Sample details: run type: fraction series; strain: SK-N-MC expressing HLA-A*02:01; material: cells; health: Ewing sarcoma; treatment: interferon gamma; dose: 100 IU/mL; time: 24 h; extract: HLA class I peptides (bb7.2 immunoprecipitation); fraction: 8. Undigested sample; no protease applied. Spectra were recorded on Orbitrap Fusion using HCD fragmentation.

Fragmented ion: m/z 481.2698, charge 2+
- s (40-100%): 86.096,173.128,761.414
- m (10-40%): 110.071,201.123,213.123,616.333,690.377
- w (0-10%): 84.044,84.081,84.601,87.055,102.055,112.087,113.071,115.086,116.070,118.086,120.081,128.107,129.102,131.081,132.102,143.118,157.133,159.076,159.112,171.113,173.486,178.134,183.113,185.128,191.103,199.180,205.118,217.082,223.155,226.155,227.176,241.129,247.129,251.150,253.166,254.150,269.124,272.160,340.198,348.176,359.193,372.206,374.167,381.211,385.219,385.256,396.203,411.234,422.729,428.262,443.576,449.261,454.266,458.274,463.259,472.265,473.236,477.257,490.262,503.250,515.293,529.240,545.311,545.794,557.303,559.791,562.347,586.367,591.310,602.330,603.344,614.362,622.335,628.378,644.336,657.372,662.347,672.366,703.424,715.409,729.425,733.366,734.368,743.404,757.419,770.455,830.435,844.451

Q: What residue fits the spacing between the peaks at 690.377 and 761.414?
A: Gap 71.037: alanine (A), residue mass 71.037.

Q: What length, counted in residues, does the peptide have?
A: Residues: 9.

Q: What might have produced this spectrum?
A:
#1 SLASLRESV [99%]

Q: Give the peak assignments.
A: 761.414 -> y7+, 173.128 -> a2+, 86.096 -> imm(L/I), 201.123 -> b2+, 690.377 -> y6+, 603.344 -> y5+, 272.160 -> b3+, 472.265 -> prec-H2O++, 490.262 -> y4+, 743.404 -> y7-H2O+, 118.086 -> y1+, 381.211 -> y7++, 844.451 -> b8+, 428.262 -> internal-ASLR, 157.133 -> internal-LA-CO, 473.236 -> y4-NH3+, 422.729 -> b8++, 185.128 -> internal-LA, 757.419 -> b7+, 254.150 -> b3-H2O+, 205.118 -> y2+, 159.076 -> internal-AS, 112.087 -> imm(R-NH3), 217.082 -> internal-ES, 672.366 -> y6-H2O+, 628.378 -> b6+, 359.193 -> b4+, 729.425 -> a7+, 102.055 -> imm(E), 84.044 -> imm(E-H2O), 372.206 -> y7-H2O++, 183.113 -> b2-H2O+, 131.081 -> internal-AS-CO, 454.266 -> b5-H2O+

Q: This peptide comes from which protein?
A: Kelch-like protein 26 (KLHL26, Q53HC5), residues 176 to 184.

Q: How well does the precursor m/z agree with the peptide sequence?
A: Referenced to the computed m/z of 481.2693, the error is +1.1 ppm.

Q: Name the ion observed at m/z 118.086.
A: At m/z 118.086 the ion is y1+, which denotes the last residue (V), charge 1+.

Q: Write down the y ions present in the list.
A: y1, y2, y4, y5, y6 and y7.